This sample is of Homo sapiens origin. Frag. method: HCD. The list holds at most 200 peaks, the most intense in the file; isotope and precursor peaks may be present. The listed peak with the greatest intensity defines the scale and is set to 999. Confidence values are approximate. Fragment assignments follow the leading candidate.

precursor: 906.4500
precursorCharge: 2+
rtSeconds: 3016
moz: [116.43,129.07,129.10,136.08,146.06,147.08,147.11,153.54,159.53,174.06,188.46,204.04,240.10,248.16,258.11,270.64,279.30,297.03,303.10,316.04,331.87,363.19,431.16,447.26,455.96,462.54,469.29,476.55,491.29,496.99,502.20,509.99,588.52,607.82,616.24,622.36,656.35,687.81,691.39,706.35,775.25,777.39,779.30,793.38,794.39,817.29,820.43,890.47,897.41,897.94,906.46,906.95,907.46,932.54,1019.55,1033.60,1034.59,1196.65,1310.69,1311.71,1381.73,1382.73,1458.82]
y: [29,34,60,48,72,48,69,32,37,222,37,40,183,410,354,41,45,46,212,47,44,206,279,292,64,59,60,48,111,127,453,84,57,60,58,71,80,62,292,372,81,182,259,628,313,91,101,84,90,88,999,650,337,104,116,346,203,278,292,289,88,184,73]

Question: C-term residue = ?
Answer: Lysine, i.e. K.

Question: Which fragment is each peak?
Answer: 147.11 (y1), 248.16 (y2), 363.19 (y3), 491.29 (y4), 691.39 (y6), 932.54 (y8), 1033.60 (y9), 1196.65 (y10), 1310.69 (y11), 1381.73 (y12), 174.06 (b1), 303.10 (b2), 431.16 (b3), 502.20 (b4), 616.24 (b5), 779.30 (b6), 129.10 (y1-H2O), 146.06 (a1), 897.94 (precursor-NH3(2+)), 240.10 (internal EQ-H2O), 258.11 (internal EQ), 136.08 (Y immonium), 1034.59 (y9 13C)

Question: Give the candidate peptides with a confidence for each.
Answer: [Acetyl]-MEQANYTIQSLKDTK (99%)

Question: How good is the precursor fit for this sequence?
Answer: Against the calculated m/z of 906.4458, the error is +4.6 ppm.

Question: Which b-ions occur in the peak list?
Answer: b1, b2, b3, b4, b5 and b6.

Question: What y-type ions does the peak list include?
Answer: y1, y2, y3, y4, y6, y8, y9, y10, y11 and y12.

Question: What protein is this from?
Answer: Charged multivesicular body protein 5 (CHMP5, Q9NZZ3), residues 89 to 103.